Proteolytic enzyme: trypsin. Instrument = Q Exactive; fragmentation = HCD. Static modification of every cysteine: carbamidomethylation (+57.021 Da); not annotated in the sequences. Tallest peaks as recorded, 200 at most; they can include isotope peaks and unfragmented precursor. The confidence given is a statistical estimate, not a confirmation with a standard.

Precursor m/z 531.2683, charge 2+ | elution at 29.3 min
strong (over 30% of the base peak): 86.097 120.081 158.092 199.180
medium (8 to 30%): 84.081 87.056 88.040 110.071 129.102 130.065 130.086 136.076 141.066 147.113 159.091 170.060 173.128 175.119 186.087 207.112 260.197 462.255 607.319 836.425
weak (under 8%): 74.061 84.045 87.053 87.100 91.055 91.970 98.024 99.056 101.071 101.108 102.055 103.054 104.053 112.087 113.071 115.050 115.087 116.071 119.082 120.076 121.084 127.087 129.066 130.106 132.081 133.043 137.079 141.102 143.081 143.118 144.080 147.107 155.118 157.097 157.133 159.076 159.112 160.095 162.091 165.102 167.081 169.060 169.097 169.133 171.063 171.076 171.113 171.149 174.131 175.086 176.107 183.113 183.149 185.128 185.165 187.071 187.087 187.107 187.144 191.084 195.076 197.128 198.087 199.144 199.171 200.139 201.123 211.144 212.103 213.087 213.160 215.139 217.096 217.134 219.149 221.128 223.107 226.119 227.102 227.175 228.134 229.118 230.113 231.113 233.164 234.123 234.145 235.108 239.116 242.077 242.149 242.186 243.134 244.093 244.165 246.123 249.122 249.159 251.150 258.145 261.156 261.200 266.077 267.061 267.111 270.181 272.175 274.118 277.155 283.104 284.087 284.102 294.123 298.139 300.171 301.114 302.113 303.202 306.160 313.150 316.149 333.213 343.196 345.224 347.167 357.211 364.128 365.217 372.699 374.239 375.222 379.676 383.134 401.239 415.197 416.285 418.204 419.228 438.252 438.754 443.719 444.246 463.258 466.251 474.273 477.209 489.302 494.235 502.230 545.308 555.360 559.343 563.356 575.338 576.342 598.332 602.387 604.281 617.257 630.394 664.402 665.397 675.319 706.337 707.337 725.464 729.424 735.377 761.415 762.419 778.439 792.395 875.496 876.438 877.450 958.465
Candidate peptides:
1. NADWLSDLK (confident)
Explained intensity: 43% | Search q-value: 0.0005 | Observed mass: 1060.522 Da | Stretches of unproven order: N1-A2
Marked peaks: {"84.08": "imm(K-NH3)", "86.10": "imm(L/I)", "87.06": "a1", "87.10": "imm(L/I) iso1", "88.04": "imm(D)", "101.11": "imm(K)", "129.10": "y1-H2O", "130.09": "y1-NH3", "130.11": "y1-H2O iso1", "147.11": "y1", "158.09": "a2", "159.09": "imm(W)", "160.10": "imm(W) iso1", "169.06": "b2-NH3", "186.09": "b2", "242.19": "y2-H2O", "260.20": "y2", "261.20": "y2 iso1", "283.10": "b3-H2O", "284.09": "b3-NH3", "298.14": "internal LSD-H2O", "301.11": "b3", "316.15": "internal LSD", "357.21": "y3-H2O", "372.70": "y6-NH3 2+", "375.22": "y3", "415.20": "internal DWL", "444.25": "y4-H2O", "462.26": "y4", "463.26": "y4 iso1", "502.23": "internal DWLS", "575.34": "y5", "576.34": "y5 iso1", "761.42": "y6", "762.42": "y6 iso1", "876.44": "y7"}
Probably co-isolated: LITQLFGDR (2+), giving y1 175.12, b2 227.18, y3 347.17, y4 494.24, y5 607.32, y6 735.38, y7 836.43